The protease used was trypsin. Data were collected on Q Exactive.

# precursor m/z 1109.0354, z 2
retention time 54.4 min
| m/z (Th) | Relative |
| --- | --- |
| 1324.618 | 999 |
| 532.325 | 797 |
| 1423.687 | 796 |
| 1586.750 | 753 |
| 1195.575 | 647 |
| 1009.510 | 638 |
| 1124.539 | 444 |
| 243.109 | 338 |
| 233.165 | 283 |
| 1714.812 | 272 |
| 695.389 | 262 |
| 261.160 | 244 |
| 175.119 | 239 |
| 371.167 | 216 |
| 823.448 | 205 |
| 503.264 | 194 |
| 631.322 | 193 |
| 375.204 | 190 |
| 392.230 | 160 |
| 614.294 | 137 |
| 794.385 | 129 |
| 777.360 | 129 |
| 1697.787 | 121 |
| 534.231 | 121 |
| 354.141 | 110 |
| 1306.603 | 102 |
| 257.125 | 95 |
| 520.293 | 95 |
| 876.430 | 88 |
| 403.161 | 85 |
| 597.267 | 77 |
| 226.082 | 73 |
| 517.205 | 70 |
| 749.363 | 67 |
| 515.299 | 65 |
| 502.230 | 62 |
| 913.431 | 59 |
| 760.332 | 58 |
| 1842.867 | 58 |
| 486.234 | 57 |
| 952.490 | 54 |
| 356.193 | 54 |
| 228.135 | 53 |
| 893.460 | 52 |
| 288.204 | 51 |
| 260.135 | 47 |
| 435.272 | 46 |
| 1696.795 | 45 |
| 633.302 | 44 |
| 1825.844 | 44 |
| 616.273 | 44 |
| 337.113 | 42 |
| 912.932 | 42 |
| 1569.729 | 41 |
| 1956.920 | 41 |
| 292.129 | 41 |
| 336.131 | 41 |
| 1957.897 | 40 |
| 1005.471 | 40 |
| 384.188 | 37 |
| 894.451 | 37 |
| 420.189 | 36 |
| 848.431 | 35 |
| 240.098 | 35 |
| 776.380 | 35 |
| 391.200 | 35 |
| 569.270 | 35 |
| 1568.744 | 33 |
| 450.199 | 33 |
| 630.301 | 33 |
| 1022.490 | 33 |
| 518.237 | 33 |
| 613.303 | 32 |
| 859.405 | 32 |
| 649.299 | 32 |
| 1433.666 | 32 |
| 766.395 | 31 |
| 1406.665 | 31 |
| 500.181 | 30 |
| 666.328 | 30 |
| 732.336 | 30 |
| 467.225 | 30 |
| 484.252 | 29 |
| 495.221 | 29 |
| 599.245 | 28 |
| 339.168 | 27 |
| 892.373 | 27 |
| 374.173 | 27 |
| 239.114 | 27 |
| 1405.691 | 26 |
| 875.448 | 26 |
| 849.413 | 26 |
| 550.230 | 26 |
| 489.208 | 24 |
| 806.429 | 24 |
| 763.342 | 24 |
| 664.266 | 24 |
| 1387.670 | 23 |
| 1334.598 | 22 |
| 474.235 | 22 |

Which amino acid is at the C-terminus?
Arginine, written R.

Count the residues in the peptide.
It has 18 residues.

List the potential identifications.
FLNQQYVEADGEQYPFIR (confidence 0.99)

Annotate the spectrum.
175.119 = y1 | 288.204 = y2 | 435.272 = y3 | 532.325 = y4 | 695.389 = y5 | 823.448 = y6 | 952.490 = y7 | 1009.510 = y8 | 1124.539 = y9 | 1195.575 = y10 | 1324.618 = y11 | 1423.687 = y12 | 1586.750 = y13 | 1714.812 = y14 | 1842.867 = y15 | 1956.920 = y16 | 261.160 = b2 | 375.204 = b3 | 503.264 = b4 | 631.322 = b5 | 794.385 = b6 | 893.460 = b7 | 1022.490 = b8 | 515.299 = y4-17 | 1306.603 = y11-18 | 1406.665 = y12-17 | 1568.744 = y13-18 | 1569.729 = y13-17 | 1696.795 = y14-18 | 1697.787 = y14-17 | 1825.844 = y15-17 | 912.932 = y15-18^2+ | 913.431 = y15-17^2+ | 486.234 = b4-17 | 614.294 = b5-17 | 776.380 = b6-18 | 777.360 = b6-17 | 875.448 = b7-18 | 876.430 = b7-17 | 1005.471 = b8-17 | 233.165 = a2 | 766.395 = a6 | 228.135 = internal-LN | 243.109 = internal-NQ | 257.125 = internal-QQ | 292.129 = internal-QY | 356.193 = internal-LNQ | 371.167 = internal-NQQ | 391.200 = internal-QYV | 420.189 = internal-QQY | 484.252 = internal-LNQQ | 534.231 = internal-NQQY | 894.451 = b7 isotope | 1957.897 = y16 isotope